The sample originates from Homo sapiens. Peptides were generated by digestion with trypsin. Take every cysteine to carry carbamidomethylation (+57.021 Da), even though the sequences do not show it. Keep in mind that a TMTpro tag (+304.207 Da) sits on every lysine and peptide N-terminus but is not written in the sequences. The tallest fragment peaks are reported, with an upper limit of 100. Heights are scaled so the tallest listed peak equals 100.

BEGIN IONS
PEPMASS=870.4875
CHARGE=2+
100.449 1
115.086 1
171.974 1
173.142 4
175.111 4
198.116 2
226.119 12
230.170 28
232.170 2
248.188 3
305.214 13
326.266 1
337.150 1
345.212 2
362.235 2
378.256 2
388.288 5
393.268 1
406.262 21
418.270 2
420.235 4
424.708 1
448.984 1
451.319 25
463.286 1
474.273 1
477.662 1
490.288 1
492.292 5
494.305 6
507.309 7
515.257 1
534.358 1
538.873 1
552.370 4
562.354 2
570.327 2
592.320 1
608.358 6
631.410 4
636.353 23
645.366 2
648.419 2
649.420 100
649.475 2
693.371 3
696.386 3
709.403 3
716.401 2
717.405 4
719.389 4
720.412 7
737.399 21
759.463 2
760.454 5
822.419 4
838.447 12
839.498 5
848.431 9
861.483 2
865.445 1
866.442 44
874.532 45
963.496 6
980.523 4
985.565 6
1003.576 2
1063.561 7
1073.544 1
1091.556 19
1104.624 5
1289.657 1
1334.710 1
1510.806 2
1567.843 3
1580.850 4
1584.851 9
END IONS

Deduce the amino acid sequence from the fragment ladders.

Precursor (2+) at m/z 870.4875: neutral mass 1738.960 Da.

Starting from water plus a proton (19.018), the y series reads from the C-terminus:
y1 451.319: +432.301 = K(+304.21)
y2 552.370: +101.051 = T
y3 649.420: +97.050 = P
y5 874.532: +225.112 = possibly P + Q
y6 1003.576: +129.044 = E
y7 1104.624: +101.048 = T
y9 1334.710: +230.086 = possibly E + T
Between the last y ion and the whole peptide (MH+): 405.26 = T with the terminal +304.21

b ladder as read from the N-terminus, with a proton (1.007) as the base:
b1 406.262: +405.255 = T with the terminal +304.21
b2 507.309: +101.047 = T
b3 636.353: +129.044 = E
b4 737.399: +101.046 = T
b5 866.442: +129.043 = E
b6 963.496: +97.054 = P
b7 1091.556: +128.060 = Q
b9 1289.657: +198.101 = possibly P + T
Difference between MH+ less water and the last b ion: 432.30 = K(+304.21)

The peptide TTETEPQPTK is the match, with a theoretical mass of 1738.960 Da.

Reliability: 99%
Explained peaks: int PQ at 226.119 | tag ion at 305.214 | b_1 at 406.262 | y_1 at 451.319 | b_2 at 507.309 | y_2-H2O at 534.358 | y_2 at 552.370 | a_3 at 608.358 | y_3-H2O at 631.410 | b_3 at 636.353 | y_3 at 649.420 | a_4 at 709.403 | b_4-H2O at 719.389 | b_4 at 737.399 | y_4-H2O at 759.463 | y_4-NH3 at 760.454 | a_5 at 838.447 | b_5-H2O at 848.431 | p-H2O 2+ at 861.483 | b_5 at 866.442 | y_5 at 874.532 | b_6 at 963.496 | y_6-H2O at 985.565 | y_6 at 1003.576 | a_7 at 1063.561 | b_7-H2O at 1073.544 | b_7 at 1091.556 | y_7 at 1104.624 | b_9 at 1289.657 | y_9 at 1334.710